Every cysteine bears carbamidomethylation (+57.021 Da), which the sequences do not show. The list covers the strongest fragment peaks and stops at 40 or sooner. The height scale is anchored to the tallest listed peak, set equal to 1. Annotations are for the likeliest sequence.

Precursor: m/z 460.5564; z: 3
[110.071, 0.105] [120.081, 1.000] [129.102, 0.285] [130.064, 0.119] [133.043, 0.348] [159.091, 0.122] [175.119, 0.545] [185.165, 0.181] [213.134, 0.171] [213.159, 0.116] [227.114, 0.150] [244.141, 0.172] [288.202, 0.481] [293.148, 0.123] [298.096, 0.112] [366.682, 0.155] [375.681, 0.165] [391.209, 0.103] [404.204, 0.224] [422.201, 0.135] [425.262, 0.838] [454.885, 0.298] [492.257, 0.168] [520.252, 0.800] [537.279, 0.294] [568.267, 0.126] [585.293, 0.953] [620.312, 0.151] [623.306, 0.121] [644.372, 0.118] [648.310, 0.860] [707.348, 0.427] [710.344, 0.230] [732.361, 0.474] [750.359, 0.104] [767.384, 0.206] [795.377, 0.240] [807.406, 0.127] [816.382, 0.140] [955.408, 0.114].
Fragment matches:
175.119	y1
288.202	y2
425.262	y3
213.134	y3++
585.293	y4
293.148	y4++
732.361	y5
366.682	y5++
244.141	b2
391.209	b3
520.252	b4
648.310	b5
795.377	b6
955.408	b7
568.267	y4-NH3
422.201	y6-NH3++
227.114	b2-NH3
492.257	a4
620.312	a5
767.384	a6
454.885	precursor-NH3+++
298.096	internal CH
110.071	imm(H)
120.081	imm(F)
133.043	imm(C(cam))
Proposed peptides:
#1 SRFEQFCHLR 0.90
Mods: only the fixed ones; Chemical formula: C60H90N20O16S; Calculated monoisotopic mass: 1378.6564 Da; Mass error: -6.6 ppm; Share of listed intensity explained: 76%; Backbone bonds with an ion: 8 of 9; Protein's organism: Homo sapiens; Order not fixed by the main ion series: S1-R2

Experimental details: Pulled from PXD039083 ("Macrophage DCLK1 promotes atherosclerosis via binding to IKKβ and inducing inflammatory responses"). The sample is from Homo sapiens. The sample: strain: HEK293T; material: cell lysate immunoprecipitate; genotype: Flag-DCLK1 overexpression; extract: co-immunoprecipitation. Proteolysis: trypsin. Spectra were recorded on Q Exactive Plus using HCD fragmentation.